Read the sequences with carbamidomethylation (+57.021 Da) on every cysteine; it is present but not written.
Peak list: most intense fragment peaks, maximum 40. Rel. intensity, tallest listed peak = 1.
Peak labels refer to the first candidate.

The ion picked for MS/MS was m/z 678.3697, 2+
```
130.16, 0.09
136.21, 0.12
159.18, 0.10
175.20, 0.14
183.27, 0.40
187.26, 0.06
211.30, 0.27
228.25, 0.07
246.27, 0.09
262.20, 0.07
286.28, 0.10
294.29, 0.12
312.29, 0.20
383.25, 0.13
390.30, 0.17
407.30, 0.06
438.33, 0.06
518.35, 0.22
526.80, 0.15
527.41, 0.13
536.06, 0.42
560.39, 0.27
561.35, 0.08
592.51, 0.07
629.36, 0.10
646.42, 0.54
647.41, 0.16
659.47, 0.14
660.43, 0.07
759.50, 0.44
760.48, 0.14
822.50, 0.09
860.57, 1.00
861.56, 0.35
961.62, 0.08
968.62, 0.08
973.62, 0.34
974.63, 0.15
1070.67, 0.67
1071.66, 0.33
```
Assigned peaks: [(175.20, "y1"), (262.20, "y2"), (390.30, "y4"), (518.35, "y5"), (646.42, "y6"), (759.50, "y7"), (860.57, "y8"), (973.62, "y9"), (1070.67, "y10"), (536.06, "y10++"), (592.51, "y11++"), (286.28, "b3"), (383.25, "b4"), (629.36, "y6-NH3"), (647.41, "y6 iso1"), (760.48, "y7 iso1"), (861.56, "y8 iso1"), (974.63, "y9 iso1"), (1071.66, "y10 iso1")]
Proposed peptide: GDLPLTIQQGASR (99%)
Formula: C57H98N18O20
Theoretical neutral mass: 1354.7205 Da
Error: +3.2 ppm
Share of listed intensity explained: 67%
Backbone bonds with an ion: 10 of 12
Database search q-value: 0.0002
Source protein: Uncharacterized protein (Tb09.211.1470, Q38E08)
Order not shown by the fragments: G1-D2, G10-A11

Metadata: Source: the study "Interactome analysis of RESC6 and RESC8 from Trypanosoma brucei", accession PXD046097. The sample comes from Trypanosoma brucei. Sample details: strain: procyclic form 29-13; material: mitochondrial extract; extract: streptavidin pulldown of biotinylated proteins; genotype: RESC8-TurboID, RESC14 RNAi. Proteolytic enzyme: trypsin. Data were collected with HCD fragmentation on Orbitrap Fusion Lumos. MS2 resolution: low (0.5 m/z tolerance).